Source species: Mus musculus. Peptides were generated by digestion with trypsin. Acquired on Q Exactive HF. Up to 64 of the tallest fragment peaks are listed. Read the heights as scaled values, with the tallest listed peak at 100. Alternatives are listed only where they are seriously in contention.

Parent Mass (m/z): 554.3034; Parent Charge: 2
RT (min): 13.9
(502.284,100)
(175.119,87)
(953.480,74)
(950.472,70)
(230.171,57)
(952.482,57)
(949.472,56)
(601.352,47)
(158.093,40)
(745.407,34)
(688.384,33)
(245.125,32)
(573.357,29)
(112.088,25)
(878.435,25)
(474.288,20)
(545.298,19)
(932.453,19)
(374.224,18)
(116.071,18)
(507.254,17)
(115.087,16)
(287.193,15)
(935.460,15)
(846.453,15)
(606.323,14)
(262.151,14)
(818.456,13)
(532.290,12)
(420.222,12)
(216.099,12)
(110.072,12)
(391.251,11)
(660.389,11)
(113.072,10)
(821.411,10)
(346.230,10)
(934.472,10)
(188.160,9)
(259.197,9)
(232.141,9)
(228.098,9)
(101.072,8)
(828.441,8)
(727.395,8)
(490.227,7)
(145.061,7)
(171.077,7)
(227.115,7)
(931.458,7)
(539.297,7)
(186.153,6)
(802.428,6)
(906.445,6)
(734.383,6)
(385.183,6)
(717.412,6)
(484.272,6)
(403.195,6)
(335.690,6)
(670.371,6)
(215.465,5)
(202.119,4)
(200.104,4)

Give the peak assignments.
imm Q 101.072 | imm R-17 112.088 | int SG 145.061 | y1-17 158.093 | y1 175.119 | int SQ 216.099 | tag ion 230.171 | y2-17 245.125 | a1 259.197 | y2 262.151 | b1 287.193 | a2 346.230 | b2 374.224 | y4-17 403.195 | y4 420.222 | a3 474.288 | b3-18 484.272 | y5-17 490.227 | b3 502.284 | y5 507.254 | precursor-18^2 545.298 | a4 573.357 | b4 601.352 | y6 606.323 | a5 660.389 | b5-18 670.371 | b5 688.384 | a6 717.412 | b6-18 727.395 | y7 734.383 | b6 745.407 | a7 818.456 | y8 821.411 | b7-18 828.441 | b7 846.453

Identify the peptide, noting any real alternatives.
[+229.1629]-GSQVSGTSR
Estimated probability: 99%

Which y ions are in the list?
y1, y2, y4, y5, y6, y7 and y8.